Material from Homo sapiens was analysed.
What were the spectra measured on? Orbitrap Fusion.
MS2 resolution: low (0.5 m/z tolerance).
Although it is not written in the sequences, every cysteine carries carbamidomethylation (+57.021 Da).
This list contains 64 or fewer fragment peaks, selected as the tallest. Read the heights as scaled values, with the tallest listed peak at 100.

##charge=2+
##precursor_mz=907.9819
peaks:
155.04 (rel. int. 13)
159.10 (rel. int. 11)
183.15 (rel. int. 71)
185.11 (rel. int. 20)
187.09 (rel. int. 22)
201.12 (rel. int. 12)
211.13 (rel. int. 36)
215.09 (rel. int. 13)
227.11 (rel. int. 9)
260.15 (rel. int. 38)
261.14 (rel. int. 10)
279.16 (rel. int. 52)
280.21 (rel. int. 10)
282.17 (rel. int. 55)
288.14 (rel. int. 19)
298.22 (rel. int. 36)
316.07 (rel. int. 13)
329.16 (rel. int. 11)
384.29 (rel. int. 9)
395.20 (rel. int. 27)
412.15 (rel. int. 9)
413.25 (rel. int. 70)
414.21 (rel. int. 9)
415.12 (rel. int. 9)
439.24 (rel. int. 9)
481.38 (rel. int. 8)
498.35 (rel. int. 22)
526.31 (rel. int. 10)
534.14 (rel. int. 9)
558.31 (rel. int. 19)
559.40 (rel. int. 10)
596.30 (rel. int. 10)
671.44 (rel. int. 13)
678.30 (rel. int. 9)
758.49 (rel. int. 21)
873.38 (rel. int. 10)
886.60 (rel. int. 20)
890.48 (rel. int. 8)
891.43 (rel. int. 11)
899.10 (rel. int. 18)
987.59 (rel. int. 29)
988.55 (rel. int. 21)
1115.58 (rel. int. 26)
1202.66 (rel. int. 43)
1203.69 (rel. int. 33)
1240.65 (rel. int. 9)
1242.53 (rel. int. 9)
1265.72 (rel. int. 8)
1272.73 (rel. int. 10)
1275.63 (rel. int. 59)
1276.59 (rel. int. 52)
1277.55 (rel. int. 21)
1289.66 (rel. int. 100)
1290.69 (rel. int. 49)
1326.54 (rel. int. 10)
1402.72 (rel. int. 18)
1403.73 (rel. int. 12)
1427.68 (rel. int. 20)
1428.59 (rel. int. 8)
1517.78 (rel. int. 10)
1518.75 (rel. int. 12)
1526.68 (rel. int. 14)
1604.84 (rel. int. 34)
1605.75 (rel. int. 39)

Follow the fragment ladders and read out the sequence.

The 2+ precursor ion, m/z 907.9819, has neutral mass 1813.949 Da.

The y ions, taken from the C-terminus, build up from water plus a proton (19.018):
y 185.11: +166.09 = residues not identified by this step
y 282.17: +97.06 = P
y 558.31: +276.14 = tentatively E + F, or E + M(+15.99), or L/I + Y, order unknown
y 671.44: +113.13 = L/I
y 758.49: +87.05 = S
y 886.60: +128.11 = K/Q
y 987.59: +100.99 = T
y 1115.58: +127.99 = K/Q
y 1202.66: +87.08 = S
y 1289.66: +87.00 = S
y 1517.78: +228.12 = tentatively D + L/I, or E + V, or M + P, or N + N, order unknown
y 1604.84: +87.06 = S
From the final y ion to the full peptide (MH+): 210.12 = tentatively L/I + P, order unknown

b ions: N-terminus first, starting mass one proton (1.007):
b2 211.13: +210.12 = tentatively L/I + P, order unknown
b3 298.22: +87.09 = S
b4 413.25: +115.03 = D
b5 526.31: +113.06 = L/I

Result: <gap 210.12>SDLSS(K/Q)T(K/Q)SL<gap 276.14>P<gap 166.09>, incomplete where a mass is shown. L is written for L/I.

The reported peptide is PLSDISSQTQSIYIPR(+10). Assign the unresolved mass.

PL weighs 210.137, for the gap of 210.12.
YI weighs 276.147, for the gap of 276.14.
R(+10) weighs 166.109, for the gap of 166.09.
Total: 1813.945 Da calculated, 1813.949 Da from the precursor.

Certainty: very strong
Fragment assignments: 185.11 -> y1 +R(+10), 282.17 -> y2 +P, 558.31 -> y4 +YI, 671.44 -> y5 +I, 758.49 -> y6 +S, 886.60 -> y7 +Q, 987.59 -> y8 +T, 1115.58 -> y9 +Q, 1202.66 -> y10 +S, 1289.66 -> y11 +S, 1517.78 -> y13 +DI, 1604.84 -> y14 +S, 211.13 -> b2 +PL, 298.22 -> b3 +S, 413.25 -> b4 +D, 526.31 -> b5 +I, 1272.73 -> y11-NH3, 596.30 -> b6-NH3, 1240.65 -> b12-NH3, 183.15 -> a2, 498.35 -> a5, 395.20 -> b4-H2O or y3, 1402.72 -> y12 or b13-H2O, 899.10 -> precursor-H2O 2+, 414.21 -> b4 iso1, 988.55 -> y8 iso1, 1203.69 -> y10 iso1, 1290.69 -> y11 iso1, 1605.75 -> y14 iso1